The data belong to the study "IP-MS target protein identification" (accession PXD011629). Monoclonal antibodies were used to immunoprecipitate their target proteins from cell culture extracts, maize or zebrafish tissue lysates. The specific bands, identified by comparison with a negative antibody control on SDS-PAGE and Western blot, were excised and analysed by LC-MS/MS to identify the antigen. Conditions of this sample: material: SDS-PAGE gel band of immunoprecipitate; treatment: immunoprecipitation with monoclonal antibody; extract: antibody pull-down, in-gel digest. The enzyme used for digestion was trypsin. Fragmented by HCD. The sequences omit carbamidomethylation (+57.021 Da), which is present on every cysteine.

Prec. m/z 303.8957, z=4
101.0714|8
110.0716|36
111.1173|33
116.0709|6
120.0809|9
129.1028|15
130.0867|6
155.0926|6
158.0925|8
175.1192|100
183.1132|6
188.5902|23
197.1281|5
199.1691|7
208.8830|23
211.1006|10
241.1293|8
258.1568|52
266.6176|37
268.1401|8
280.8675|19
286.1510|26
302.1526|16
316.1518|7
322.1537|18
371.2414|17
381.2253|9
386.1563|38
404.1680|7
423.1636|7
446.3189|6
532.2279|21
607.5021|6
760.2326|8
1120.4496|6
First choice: HEHQVM[Oxidation]LM[Oxidation]R (prob. 99%)
Formula: C49H81N17O15S2
Monoisotopic mass: 1211.5539 Da
Mass error: -0.2 ppm
Intensity explained: 58%
Cleavages seen: 5 of 8
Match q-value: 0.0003
Residues the ladder does not order: H1-H3, M6-L7
Peak labels: y1 (175.1192), y2 (322.1537), b3 (404.1680), b4 (532.2279), b4^2 (266.6176), b5^2 (316.1518), b5^3 (211.1006), y1-17 (158.0925), y2-64 (258.1568), y3-64 (371.2414), b3-18 (386.1563), immonium Q (101.0714), immonium H (110.0716)